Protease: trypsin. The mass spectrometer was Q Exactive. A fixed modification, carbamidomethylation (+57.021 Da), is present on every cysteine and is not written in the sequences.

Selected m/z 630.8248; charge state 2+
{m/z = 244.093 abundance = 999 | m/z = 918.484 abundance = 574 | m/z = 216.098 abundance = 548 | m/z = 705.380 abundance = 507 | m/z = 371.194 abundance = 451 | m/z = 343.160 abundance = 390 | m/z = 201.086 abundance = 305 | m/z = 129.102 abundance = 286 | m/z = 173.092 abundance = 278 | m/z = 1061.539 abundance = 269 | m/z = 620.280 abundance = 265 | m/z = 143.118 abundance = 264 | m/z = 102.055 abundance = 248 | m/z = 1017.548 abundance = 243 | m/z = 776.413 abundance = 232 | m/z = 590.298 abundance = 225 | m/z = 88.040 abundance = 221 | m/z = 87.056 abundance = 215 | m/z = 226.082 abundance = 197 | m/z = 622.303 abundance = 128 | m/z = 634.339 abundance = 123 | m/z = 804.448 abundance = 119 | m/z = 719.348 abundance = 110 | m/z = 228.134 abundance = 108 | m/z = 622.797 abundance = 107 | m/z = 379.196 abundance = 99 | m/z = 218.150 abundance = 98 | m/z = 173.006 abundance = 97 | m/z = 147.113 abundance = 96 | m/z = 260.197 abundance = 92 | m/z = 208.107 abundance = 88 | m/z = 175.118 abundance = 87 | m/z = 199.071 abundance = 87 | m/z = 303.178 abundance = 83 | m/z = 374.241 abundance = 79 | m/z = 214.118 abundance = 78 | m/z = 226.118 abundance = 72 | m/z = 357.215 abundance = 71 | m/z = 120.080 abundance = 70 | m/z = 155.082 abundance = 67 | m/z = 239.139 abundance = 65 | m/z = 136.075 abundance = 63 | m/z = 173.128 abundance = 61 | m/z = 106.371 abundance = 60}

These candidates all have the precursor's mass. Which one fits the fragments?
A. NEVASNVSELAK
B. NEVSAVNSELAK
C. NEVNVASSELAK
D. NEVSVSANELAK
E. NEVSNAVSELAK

C: NEVNVASSELAK. Counting the matched b and y ions gives 6 for A, 6 for B, 9 for C, 6 for D and 6 for E.

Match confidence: 99%
Ions assigned: 87.056 a1 | 102.055 immonium E | 129.102 y1-H2O | 147.113 y1 | 214.118 int(VN) | 216.098 a2 | 218.150 y2 | 226.082 b2-H2O | 244.093 b2 | 343.160 b3 | 622.303 p-NH3^2+ | 634.339 y6 | 705.380 y7 | 804.448 y8 | 918.484 y9 | 1017.548 y10